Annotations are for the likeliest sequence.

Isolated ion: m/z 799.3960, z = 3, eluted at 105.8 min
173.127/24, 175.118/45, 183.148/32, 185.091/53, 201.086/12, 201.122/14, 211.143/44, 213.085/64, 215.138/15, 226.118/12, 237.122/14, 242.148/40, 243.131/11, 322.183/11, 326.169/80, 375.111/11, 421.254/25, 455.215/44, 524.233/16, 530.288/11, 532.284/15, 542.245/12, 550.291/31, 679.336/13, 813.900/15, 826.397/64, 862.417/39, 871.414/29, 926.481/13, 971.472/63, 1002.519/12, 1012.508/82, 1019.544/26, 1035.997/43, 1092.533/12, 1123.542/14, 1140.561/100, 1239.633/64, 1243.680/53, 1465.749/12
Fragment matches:
* 175.118 = y1
* 322.183 = y2
* 421.254 = y3
* 550.291 = y4
* 679.336 = y5
* 826.397 = y6
* 1012.508 = y8
* 1140.561 = y9
* 1239.633 = y10
* 813.900 = y14(2+)
* 871.414 = y15(2+)
* 971.472 = y17(2+)
* 1035.997 = y18(2+)
* 1092.533 = y19(2+)
* 213.085 = b2
* 326.169 = b3
* 455.215 = b4
* 542.245 = b5
* 532.284 = y4-18
* 1123.542 = y9-17
* 1465.749 = y12-17
* 862.417 = y15-18(2+)
* 524.233 = b5-18
* 185.091 = a2
* 173.127 = internal-SI-28
* 183.148 = internal-PL-28
* 201.122 = internal-SI
* 211.143 = internal-PL
* 215.138 = internal-LE-28
* 243.131 = internal-LE
* 375.111 = internal-DSGD
Peptide call: DPLESIDSGDKVQSVFEEVFR
Confidence: 99%
Molecular formula: C105H162N26O38 | Calculated monoisotopic mass: 2395.1543 Da | Precursor mass error: +4.9 ppm | Explained intensity: 85% | Cleavages seen: 15 of 20 | Residues the ladder does not order: D1-P2, S8-K11, S14-V15

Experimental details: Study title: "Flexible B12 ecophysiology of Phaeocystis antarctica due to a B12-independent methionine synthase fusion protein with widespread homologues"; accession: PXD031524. Sample from Phaeocystis antarctica. Cleaved with trypsin. The peptides were measured on Q Exactive.